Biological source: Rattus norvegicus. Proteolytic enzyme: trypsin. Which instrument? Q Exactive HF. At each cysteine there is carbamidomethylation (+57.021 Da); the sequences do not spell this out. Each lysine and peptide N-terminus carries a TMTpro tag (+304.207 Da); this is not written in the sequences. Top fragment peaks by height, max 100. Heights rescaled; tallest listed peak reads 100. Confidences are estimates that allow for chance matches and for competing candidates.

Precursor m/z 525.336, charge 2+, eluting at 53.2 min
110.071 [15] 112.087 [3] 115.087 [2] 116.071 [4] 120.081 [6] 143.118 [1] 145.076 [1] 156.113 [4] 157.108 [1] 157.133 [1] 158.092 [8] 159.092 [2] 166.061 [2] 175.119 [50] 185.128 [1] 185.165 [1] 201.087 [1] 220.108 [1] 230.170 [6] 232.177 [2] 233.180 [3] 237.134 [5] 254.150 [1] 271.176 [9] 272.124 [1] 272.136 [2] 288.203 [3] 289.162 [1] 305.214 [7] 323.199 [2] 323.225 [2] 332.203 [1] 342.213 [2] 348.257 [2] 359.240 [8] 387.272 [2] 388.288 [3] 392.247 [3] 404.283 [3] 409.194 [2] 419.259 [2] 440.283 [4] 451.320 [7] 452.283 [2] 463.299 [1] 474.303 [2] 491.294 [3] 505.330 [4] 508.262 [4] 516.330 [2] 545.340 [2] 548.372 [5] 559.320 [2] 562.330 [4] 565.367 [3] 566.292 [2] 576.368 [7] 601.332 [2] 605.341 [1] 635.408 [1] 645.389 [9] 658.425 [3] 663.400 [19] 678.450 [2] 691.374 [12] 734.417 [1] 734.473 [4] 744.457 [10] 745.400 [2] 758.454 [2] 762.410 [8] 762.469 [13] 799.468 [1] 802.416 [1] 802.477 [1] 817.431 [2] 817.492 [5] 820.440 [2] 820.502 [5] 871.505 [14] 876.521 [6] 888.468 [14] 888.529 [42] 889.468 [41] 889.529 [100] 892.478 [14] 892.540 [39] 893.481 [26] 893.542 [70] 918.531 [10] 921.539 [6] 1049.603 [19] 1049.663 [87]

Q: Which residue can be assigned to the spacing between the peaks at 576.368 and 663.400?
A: The two peaks differ by 87.032; this matches serine (S), residue mass 87.032.

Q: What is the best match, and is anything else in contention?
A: SLASVIR
How sure: near certain

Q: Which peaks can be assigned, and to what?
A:
* 175.119 = y1
* 288.203 = y2
* 387.272 = y3
* 474.303 = y4
* 545.340 = y5
* 658.425 = y6
* 392.247 = b1
* 505.330 = b2
* 576.368 = b3
* 663.400 = b4
* 762.469 = b5
* 157.108 = y1-H2O
* 158.092 = y1-NH3
* 271.176 = y2-NH3
* 645.389 = b4-H2O
* 744.457 = b5-H2O
* 548.372 = a3
* 635.408 = a4
* 734.473 = a5
* 516.330 = precursor-H2O 2+
* 1049.663 = precursor
* 112.087 = imm(R-NH3)
* 305.214 = intact tag

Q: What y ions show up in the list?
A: y1, y2, y3, y4, y5 and y6.

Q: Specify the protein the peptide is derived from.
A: Teneurin transmembrane protein 3 (Tenm3, A0ABK0M886), residues 876 to 882.

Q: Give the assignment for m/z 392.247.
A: m/z 392.247 is due to b1, that is, the first residue (S), charge 1+.